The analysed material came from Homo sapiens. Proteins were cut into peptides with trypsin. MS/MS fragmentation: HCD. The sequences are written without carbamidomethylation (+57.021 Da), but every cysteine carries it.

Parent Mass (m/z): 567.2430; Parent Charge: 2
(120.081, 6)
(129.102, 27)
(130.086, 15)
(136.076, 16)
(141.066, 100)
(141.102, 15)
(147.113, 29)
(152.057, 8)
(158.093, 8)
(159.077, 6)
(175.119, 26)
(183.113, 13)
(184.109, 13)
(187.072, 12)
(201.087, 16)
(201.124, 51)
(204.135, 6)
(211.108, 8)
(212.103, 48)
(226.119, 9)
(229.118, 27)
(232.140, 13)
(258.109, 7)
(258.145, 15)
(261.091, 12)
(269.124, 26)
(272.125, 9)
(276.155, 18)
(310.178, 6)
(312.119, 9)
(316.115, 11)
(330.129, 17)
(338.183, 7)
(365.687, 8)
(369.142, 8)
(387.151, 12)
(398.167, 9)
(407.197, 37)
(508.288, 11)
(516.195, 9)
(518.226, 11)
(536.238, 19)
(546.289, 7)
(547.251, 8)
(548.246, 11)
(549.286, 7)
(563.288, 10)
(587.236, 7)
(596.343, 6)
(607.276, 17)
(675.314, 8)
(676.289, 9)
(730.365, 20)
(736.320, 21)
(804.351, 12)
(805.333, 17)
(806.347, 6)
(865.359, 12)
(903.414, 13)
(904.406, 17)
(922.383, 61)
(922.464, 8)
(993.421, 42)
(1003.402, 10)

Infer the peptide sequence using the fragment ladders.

The precursor has m/z 567.2430 and charge 2+, which gives a neutral mass of 1132.471 Da.

The y series goes from the C-terminus, and its starting value is water plus a proton (19.018):
y1 147.113: +128.095 = K
y2 276.155: +129.042 = E
y3 407.197: +131.042 = M
y4 536.238: +129.041 = E
y5 607.276: +71.038 = A
y6 736.320: +129.044 = E
y7 865.359: +129.039 = E
y8 922.383: +57.024 = G
y9 993.421: +71.038 = A
End of the y ladder to MH+: 140.06 = P with the terminal +43.01

b series, read from the N-terminus, starting from a proton (1.007):
b1 141.066: +140.059 = P with the terminal +43.01
b2 212.103: +71.037 = A
b3 269.124: +57.021 = G
b4 398.167: +129.043 = E

matched_peptide = [+43.0058]-PAGEEAEMEK; calculated_mass = 1132.471 Da.

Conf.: 99%
Peak assignments:
141.066,b1
922.383,y8
212.103,b2
993.421,y9
407.197,y3
147.113,y1
129.102,y1-H2O
269.124,b3
736.320,y6
536.238,y4
276.155,y2
607.276,y5
330.129,internal EEA
201.087,internal EA
130.086,y1-NH3
258.145,y2-H2O
184.109,a2
187.072,internal GE
865.359,y7
261.091,internal EM
387.151,internal AGEE
316.115,internal GEE
518.226,y4-H2O
312.119,internal EEA-H2O
398.167,b4
258.109,internal AGE
159.077,internal GE-CO